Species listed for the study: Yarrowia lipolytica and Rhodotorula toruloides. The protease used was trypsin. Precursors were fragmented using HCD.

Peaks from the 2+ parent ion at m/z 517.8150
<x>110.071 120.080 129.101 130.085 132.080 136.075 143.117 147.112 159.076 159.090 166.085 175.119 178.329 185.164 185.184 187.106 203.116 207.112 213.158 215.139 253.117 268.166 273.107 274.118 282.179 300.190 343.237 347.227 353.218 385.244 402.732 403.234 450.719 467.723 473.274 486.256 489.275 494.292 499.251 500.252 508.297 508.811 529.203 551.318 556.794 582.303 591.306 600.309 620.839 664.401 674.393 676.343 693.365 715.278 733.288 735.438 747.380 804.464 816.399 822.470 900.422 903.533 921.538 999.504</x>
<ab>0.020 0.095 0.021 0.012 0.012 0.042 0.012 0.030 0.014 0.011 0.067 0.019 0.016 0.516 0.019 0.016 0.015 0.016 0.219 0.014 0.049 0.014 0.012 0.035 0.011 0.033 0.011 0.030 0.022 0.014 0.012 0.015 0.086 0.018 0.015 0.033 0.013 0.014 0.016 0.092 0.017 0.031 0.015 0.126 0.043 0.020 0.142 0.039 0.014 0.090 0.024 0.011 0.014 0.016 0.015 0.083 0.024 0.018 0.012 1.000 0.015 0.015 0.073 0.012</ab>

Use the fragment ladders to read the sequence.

For precursor m/z 517.8150 and charge 2+: neutral mass 1033.615 Da.

y series, reading in from the C-terminus, initial value water plus a proton (19.018):
y1 147.112: +128.094 = K
y3 347.227: +200.115 = maybe L/I + S, or T + V; order not shown
y4 494.292: +147.065 = F
y5 551.318: +57.026 = G
y6 664.401: +113.083 = L/I
y7 735.438: +71.037 = A
y8 822.470: +87.032 = S
y9 921.538: +99.068 = V
Last y ion to whole peptide (MH+): 113.08 = L/I

In the b series, reading runs from the N-terminus and begins at a proton (1.007):
b2 213.158: +212.151 = maybe L/I + V; order not shown
b3 300.190: +87.032 = S

So far the sequence reads LVSALGF[gap 200.115]K, with masses in place of the unread parts. L stands for leucine or isoleucine, which have the same mass.

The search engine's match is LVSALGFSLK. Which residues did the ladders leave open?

200.115 = SL (calculated 200.116)
The whole peptide comes to 1033.617 Da, against 1033.615 measured.

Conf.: high, 99%
Fragment annotation: 120.08 imm F; 129.10 y1-H2O; 130.09 y1-NH3; 147.11 y1; 159.08 int SA; 185.16 a2; 187.11 int VS; 213.16 b2; 282.18 b3-H2O; 300.19 b3; 347.23 y3; 353.22 b4-H2O; 402.73 y8-H2O++; 494.29 y4; 508.81 p-H2O++; 551.32 y5; 664.40 y6; 735.44 y7; 804.46 y8-H2O; 822.47 y8; 903.53 y9-H2O; 921.54 y9